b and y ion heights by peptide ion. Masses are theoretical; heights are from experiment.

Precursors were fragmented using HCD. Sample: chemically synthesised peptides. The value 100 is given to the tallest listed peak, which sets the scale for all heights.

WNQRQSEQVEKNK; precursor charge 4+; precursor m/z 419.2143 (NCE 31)
[131.081,6](y2^2) [147.113,94](y1)
[259.650,9](y4^2) [261.156,76](y2)
[292.159,7](y7^3) [301.130,4](b2)
[309.184,17](y5^2) [373.214,9](y6^2)
[389.251,52](y3) [415.890,5](y10^3)
[437.735,5](y7^2) [458.576,18](y11^3)
[465.215,29](b7^2) [481.251,7](y8^2)
[496.590,100](y12^3) [509.915,9](b12^3)
[518.293,98](y4) [617.362,67](y5)
[623.331,23](y10^2) [687.360,9](y11^2)
[745.420,19](y6)

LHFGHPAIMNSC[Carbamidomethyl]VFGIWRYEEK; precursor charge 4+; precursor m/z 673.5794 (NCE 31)
[147.113,64](y1) [251.150,100](b2)
[276.155,30](y2) [296.653,7](b5^2)
[345.180,27](b6^2) [380.698,90](b7^2)
[398.219,14](b3) [437.240,36](b8^2)
[502.760,9](b9^2) [540.777,13](y8^2)
[559.782,10](b10^2) [592.299,69](b5)
[603.298,15](b11^2) [614.311,24](y9^2)
[663.846,18](y10^2) [683.313,14](b12^2)
[700.673,37](y17^3) [724.362,11](y5)
[743.861,15](y11^2) [746.359,12](y18^3)
[760.389,18](b7) [765.366,15](y19^3)
[787.377,27](y12^2) [814.389,35](y20^3)
[844.398,44](y13^2) [909.919,73](y14^2)
[910.442,85](y6) [966.461,39](y15^2)
[1050.506,34](y17^2) [1080.547,26](y8)
[1227.616,28](y9)

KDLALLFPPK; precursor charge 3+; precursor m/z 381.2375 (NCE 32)
[147.113,15](y1) [171.113,7](y3^2)
[244.129,20](b2) [244.166,66](y2)
[244.647,2](y4^2) [341.218,100](y3)
[357.213,22](b3) [428.250,22](b4)
[488.287,16](y4) [541.334,32](b5)
[601.371,2](y5) [654.419,10](b6)

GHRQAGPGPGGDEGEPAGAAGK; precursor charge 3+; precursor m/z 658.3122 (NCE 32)
[147.113,22](y1) [204.134,26](y2)
[275.171,27](y3) [304.157,27](b6^2)
[381.194,33](b8^2) [458.231,23](b10^2)
[486.742,34](b11^2) [544.255,38](b12^2)
[571.320,100](y7) [606.778,62](y14^2)
[607.306,90](b6) [608.776,27](b13^2)
[637.287,23](b14^2) [683.815,46](y16^2)
[701.808,31](b15^2) [757.384,43](y9)
[761.380,80](b8) [886.427,28](y10)
[1001.453,28](y11) [1058.475,23](y12)

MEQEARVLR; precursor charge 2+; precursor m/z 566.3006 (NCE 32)
[175.119,100](y1) [261.090,23](b2)
[288.203,10](y2) [307.708,42](y5^2)
[372.230,4](y6^2) [387.271,14](y3)
[389.149,12](b3) [422.703,3](b7^2)
[436.259,81](y7^2) [500.780,14](y8^2)
[518.192,6](b4) [614.410,7](y5)
[743.452,8](y6) [745.330,11](b6)
[844.398,14](b7) [957.482,37](b8)

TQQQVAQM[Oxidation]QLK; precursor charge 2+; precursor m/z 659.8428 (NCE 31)
[147.113,30](y1) [230.114,92](b2)
[260.197,12](y2) [358.172,24](b3)
[486.231,22](b4) [535.291,17](y4)
[545.290,12](y9^2) [663.349,24](y5)
[734.387,100](y6) [833.455,58](y7)
[961.514,37](y8) [1089.572,39](y9)

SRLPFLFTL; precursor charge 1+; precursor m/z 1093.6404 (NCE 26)
[244.140,28](b2) [357.224,76](b3)
[601.346,19](b5) [714.430,26](b6)
[737.423,100](y6) [850.507,65](y7)
[861.498,40](b7) [962.546,68](b8)